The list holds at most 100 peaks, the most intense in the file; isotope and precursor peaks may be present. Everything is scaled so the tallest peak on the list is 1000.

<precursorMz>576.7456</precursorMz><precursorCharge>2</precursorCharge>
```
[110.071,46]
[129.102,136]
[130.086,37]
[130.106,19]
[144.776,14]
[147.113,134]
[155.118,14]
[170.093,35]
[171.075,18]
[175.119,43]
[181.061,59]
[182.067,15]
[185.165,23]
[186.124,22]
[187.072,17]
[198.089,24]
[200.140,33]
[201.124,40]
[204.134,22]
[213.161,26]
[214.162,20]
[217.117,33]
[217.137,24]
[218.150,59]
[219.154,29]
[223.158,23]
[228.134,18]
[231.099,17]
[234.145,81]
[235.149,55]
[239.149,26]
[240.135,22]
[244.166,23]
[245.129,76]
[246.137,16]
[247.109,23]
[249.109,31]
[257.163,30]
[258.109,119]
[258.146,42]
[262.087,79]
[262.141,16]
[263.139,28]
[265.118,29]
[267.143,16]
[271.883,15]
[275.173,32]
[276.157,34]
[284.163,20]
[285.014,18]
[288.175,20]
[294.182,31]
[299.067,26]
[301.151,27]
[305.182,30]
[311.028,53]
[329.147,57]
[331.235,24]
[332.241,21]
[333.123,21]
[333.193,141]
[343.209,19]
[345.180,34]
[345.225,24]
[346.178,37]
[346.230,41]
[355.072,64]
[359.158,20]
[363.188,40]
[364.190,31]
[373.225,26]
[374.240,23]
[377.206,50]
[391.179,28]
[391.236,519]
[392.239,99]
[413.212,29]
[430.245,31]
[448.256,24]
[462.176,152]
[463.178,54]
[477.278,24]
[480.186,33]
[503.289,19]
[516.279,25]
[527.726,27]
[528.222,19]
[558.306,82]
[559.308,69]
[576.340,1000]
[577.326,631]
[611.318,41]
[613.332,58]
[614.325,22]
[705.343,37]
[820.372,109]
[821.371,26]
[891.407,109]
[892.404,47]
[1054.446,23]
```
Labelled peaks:
m/z 129.102: y1-H2O
m/z 130.086: y1-NH3
m/z 130.106: y1-H2O isotope
m/z 147.113: y1
m/z 198.089: b2-CH4SO
m/z 257.163: y2-H2O
m/z 258.146: y2-NH3
m/z 262.087: b2
m/z 275.173: y2
m/z 333.123: b3
m/z 374.240: y3
m/z 503.289: y4
m/z 705.343: y6
m/z 820.372: y7
m/z 821.371: y7 isotope
m/z 891.407: y8
m/z 892.404: y8 isotope
Putative IDs: {"NM(ox)ADSDEVQK": "99%"}
Modified residues: oxidation on M2
Calculated monoisotopic mass: 1151.4765 Da
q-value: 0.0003
Species: Drosophila melanogaster

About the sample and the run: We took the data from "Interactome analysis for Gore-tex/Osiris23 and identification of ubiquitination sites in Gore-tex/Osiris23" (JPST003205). The sample was sourced from Drosophila melanogaster. Experimental condition: strain: Schneider 2 (S2) cells; material: cultured cells; medium: Sf-900II serum-free medium. The protease used was trypsin.